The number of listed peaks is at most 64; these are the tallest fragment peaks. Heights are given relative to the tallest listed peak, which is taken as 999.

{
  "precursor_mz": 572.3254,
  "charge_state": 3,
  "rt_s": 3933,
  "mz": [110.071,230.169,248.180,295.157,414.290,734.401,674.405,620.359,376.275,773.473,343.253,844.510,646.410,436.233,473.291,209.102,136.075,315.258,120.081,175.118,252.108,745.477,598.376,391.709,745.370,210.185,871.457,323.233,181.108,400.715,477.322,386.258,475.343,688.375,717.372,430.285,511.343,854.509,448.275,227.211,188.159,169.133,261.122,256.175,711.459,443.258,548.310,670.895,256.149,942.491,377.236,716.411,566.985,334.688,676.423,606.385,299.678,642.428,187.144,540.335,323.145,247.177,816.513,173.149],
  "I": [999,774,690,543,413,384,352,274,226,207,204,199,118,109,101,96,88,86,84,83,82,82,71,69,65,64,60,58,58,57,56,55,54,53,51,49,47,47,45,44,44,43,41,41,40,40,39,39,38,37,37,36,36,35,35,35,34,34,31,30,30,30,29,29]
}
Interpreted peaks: 110.071 Imm-H, 120.081 Imm-F, 136.075 Imm-Y, 181.108 int(AH-CO), 209.102 int(AH), 230.169 cleaved tag, 252.108 int(HN), 261.122 int(PY), 315.258 a1, 323.145 int(AHN), 343.253 b1, 376.275 y1, 414.290 b2, 436.233 y5^2, 473.291 y2, 511.343 b3, 548.310 b8^2, 620.359 y3, 646.410 a4, 674.405 b4, 717.372 y4-NH3, 734.401 y4, 745.477 a5, 773.473 b5, 816.513 a6, 844.510 b6, 871.457 y5, 942.491 y6
Rank 1: [TMT6plex]-IAPYVAHNFN[Ammonia-loss]K[TMT6plex] - 0.75; alternatively anything else - 0.25

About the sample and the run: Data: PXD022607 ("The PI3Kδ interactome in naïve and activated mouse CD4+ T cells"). The sample was sourced from Mus musculus. Sample details: material: CD4+ T cell blasts; extract: streptavidin affinity purification; mixed: p110δ-AviTag vs control pull-down, unstimulated vs TCR-stimulated. Digest: trypsin. How were the spectra acquired? On Q Exactive Plus, using HCD.